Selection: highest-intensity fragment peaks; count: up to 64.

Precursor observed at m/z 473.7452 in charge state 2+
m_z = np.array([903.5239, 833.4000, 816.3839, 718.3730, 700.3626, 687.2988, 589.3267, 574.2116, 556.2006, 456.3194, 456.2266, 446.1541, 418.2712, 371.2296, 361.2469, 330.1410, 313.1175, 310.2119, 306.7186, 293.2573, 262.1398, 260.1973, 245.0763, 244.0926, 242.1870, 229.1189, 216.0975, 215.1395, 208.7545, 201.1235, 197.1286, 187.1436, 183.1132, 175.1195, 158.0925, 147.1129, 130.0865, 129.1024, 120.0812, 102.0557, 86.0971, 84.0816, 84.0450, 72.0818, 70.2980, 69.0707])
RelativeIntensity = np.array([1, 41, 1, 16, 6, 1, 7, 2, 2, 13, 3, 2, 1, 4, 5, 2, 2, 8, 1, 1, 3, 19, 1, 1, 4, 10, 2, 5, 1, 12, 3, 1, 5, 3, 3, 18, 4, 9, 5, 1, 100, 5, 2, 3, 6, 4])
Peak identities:
86.0971  imm. L/I
833.4000  y7
260.1973  y2
147.1129  y1
718.3730  y6
201.1235  a2
229.1189  b2
129.1024  y1-H2O
589.3267  y5
700.3626  y6-H2O
84.0816  imm. K-NH3
130.0865  y1-NH3
371.2296  y3-NH3
242.1870  y2-H2O
330.1410  internal-NSQ
446.1541  internal-DENS
216.0975  internal-SQ
84.0450  imm. E-H2O
687.2988  b6
102.0557  imm. E
245.0763  internal-DE
244.0926  internal-EN
Potential peptides:
- IDENSQIK, 0.99
Modifications: none | Chemical formula: C39H67N11O16 | Monoisotopic mass: 945.4767 Da | Precursor error: -0.9 ppm | Intensity explained: 77% | Backbone bonds with an ion: 5 of 7 | Source protein: TonB-dependent receptor (Fjoh_3901, A5FD15) | Protein positions: 347-354 | Taxon: Flavobacterium johnsoniae | Observed mass: 945.476 Da

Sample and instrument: Species of origin: Flavobacterium johnsoniae. Conditions of this sample: strain: CJ1827 (streptomycin-resistant derivative of ATCC 17061); material: cell lysate; medium: Casitone Yeast Extract (CYE); extract: anti-GFP co-immunoprecipitation after DSSO cross-linking. enzyme=trypsin. MS used: Q Exactive Plus. Fragment m/z values are singly charged equivalents where a charge could be assigned, and as recorded otherwise.